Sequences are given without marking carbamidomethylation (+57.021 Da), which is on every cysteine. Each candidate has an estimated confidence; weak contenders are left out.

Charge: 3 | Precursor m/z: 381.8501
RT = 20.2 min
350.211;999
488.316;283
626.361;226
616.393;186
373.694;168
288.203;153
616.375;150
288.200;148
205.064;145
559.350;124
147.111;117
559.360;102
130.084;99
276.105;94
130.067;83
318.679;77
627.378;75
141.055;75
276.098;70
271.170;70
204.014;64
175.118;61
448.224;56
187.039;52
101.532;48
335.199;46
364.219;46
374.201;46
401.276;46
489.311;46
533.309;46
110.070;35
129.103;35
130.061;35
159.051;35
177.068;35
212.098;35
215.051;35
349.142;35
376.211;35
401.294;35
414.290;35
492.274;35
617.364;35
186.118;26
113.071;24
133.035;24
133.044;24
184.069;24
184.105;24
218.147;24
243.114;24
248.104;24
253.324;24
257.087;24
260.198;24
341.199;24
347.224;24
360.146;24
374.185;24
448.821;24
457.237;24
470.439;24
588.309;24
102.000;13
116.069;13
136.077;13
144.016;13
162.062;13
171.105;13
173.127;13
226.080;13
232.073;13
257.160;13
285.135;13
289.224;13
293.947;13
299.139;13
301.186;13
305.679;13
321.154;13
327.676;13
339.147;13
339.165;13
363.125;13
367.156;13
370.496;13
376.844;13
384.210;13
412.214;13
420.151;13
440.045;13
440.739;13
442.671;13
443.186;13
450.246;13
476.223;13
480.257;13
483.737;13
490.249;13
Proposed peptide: CAQNHWSLK [90%]
Modifications: only the fixed ones; Molecular formula: C49H74N16O14S; Calculated mass: 1142.5291 Da; Matched intensity: 11%; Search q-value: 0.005
Labelled peaks: immonium H at 110.070 | y(1)-H2O at 129.103 | y(1)-NH3 at 130.084 | a(1) at 133.044 | y(1) at 147.111 | b(2) at 232.073 | y(2) at 260.198 | y(3) at 347.224 | b(3) at 360.146 | y(6)-NH3^2+ at 384.210 | b(7)^2+ at 442.671 | y(7)-NH3^2+ at 448.224 | y(8)-NH3^2+ at 483.737 | y(8)^2+ at 492.274 | y(4) at 533.309
Probably mixed in: M(ox)GASLLR, charge 2, m/z 382.21; its peaks: y(1) at 175.118 | b(2) at 205.064 | b(3) at 276.098 | y(2) at 288.203 | y(4) at 488.316 | y(5) at 559.350 | y(6) at 616.375

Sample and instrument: Taxonomy: Vitis vinifera. Sample details: material: leaf apoplastic fluid; extract: apoplastic proteins, methanol/ammonium acetate precipitated, in-gel trypsin digest. Proteins were digested with trypsin. The spectra were recorded on TripleTOF 6600.